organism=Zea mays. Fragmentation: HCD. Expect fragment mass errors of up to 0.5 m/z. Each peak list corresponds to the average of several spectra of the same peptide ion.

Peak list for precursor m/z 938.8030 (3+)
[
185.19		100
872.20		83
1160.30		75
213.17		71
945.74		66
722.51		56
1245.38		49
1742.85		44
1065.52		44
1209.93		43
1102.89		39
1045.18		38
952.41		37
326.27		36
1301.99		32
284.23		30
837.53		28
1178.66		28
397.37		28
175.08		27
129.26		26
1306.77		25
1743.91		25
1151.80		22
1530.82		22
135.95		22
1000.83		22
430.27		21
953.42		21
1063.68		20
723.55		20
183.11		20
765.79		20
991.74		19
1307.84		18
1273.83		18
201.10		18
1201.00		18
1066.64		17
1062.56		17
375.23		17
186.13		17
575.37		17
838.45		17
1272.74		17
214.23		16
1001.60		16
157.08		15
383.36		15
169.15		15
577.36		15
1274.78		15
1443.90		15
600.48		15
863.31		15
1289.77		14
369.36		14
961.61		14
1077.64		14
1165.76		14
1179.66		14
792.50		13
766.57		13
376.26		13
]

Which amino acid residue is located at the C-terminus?
Arginine, R.

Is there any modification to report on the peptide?
The answer is no.

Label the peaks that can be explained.
157.08 (y1-H2O) | 175.08 (y1) | 185.19 (a2) | 213.17 (b2) | 326.27 (b3) | 369.36 (a4) | 375.23 (y3) | 397.37 (b4) | 575.37 (y5) | 722.51 (y6 or y12(2+)) | 765.79 (y13(2+)) | 837.53 (y7) | 838.45 (y7+i) | 872.20 (y15(2+)) | 945.74 (y16(2+)) | 952.41 (y8) | 953.42 (y8+i) | 1045.18 (y18(2+)) | 1065.52 (y9) | 1066.64 (y9+i) | 1102.89 (y19(2+)) | 1160.30 (y20(2+)) | 1178.66 (y10) | 1179.66 (y10+i) | 1209.93 (y21(2+)) | 1245.38 (y22(2+)) | 1289.77 (y11-NH3) | 1301.99 (y23(2+)) | 1306.77 (y11) | 1307.84 (y11+i) | 1443.90 (y12) | 1530.82 (y13) | 1742.85 (y15) | 1743.91 (y15+i)

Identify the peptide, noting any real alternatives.
1. LVLAVDDAQFPDSHQLLDDFAESLR, 99%

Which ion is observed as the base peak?
The ion at m/z 185.19 is a2, corresponding to the first 2 residues (LV), charge 1+, minus CO.

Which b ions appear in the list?
b2, b3 and b4.